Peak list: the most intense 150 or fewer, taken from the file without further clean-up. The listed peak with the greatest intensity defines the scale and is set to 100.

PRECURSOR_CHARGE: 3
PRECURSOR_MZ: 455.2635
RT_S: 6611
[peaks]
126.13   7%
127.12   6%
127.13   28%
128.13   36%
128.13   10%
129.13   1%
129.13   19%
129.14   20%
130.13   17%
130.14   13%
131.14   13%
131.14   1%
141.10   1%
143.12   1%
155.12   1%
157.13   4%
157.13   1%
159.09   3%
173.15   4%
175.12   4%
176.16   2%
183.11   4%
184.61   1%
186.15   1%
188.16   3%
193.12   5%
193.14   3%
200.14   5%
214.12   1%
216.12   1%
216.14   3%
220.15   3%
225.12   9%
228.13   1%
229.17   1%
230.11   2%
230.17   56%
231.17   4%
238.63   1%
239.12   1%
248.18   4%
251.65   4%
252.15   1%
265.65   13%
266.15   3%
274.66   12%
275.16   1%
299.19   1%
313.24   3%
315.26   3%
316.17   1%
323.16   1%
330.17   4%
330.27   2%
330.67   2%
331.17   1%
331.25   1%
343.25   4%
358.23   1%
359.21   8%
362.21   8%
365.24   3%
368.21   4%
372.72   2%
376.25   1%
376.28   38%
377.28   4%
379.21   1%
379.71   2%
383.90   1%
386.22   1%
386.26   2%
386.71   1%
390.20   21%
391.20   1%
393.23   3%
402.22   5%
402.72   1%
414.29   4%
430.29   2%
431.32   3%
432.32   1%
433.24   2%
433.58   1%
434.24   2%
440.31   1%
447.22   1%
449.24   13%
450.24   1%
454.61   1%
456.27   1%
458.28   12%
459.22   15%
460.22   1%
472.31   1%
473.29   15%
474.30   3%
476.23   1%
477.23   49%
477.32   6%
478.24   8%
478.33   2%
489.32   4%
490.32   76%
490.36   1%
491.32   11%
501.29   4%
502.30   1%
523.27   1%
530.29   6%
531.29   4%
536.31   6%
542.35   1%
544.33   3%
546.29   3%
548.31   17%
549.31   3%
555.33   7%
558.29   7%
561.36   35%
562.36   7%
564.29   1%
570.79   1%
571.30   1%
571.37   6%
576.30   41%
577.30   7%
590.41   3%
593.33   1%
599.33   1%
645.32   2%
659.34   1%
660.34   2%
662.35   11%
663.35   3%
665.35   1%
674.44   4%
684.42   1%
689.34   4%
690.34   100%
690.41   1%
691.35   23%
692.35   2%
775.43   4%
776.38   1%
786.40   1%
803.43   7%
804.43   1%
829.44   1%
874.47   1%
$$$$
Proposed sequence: [TMT6plex]-C[Carbamidomethyl]SVNLANK[TMT6plex]
Confidence: high, 99%
Elemental formula: C52[13C]8H104N14[15N]2O17S; Theoretical neutral mass: 1362.7695 Da; Precursor error: -0.6 ppm; Share of listed intensity explained: 75%; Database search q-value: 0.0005; Stretches of unproven order: none
Matched peaks: 376.28 y1, 490.32 y2, 561.36 y3, 674.44 y4, 390.20 b1, 477.23 b2, 576.30 b3, 690.34 b4, 803.43 b5, 874.47 b6, 472.31 y2-H2O, 473.29 y2-NH3, 544.33 y3-NH3, 459.22 b2-H2O, 558.29 b3-H2O, 786.40 b5-NH3, 362.21 a1, 449.24 a2, 548.31 a3, 662.35 a4, 775.43 a5, 200.14 internal NL-CO, 214.12 internal VN, 228.13 internal NL, 230.17 intact tag, 126.13 tag reporter, 127.12 tag reporter, 127.13 tag reporter, 128.13 tag reporter, 128.13 tag reporter, 129.13 tag reporter, 129.13 tag reporter, 129.14 tag reporter, 130.13 tag reporter, 130.14 tag reporter, 131.14 tag reporter, 131.14 tag reporter, 231.17 intact tag isotope, 377.28 y1 isotope, 391.20 b1 isotope, 450.24 a2 isotope, 460.22 b2-H2O isotope, 474.30 y2-NH3 isotope, 478.24 b2 isotope, 491.32 y2 isotope, 549.31 a3 isotope, 562.36 y3 isotope, 577.30 b3 isotope, 663.35 a4 isotope, 691.35 b4 isotope, 692.35 b4 2nd isotope, 804.43 b5 isotope

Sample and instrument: This one is from Homo sapiens. Digestion enzyme: trypsin. Run on Q Exactive, fragmented with HCD.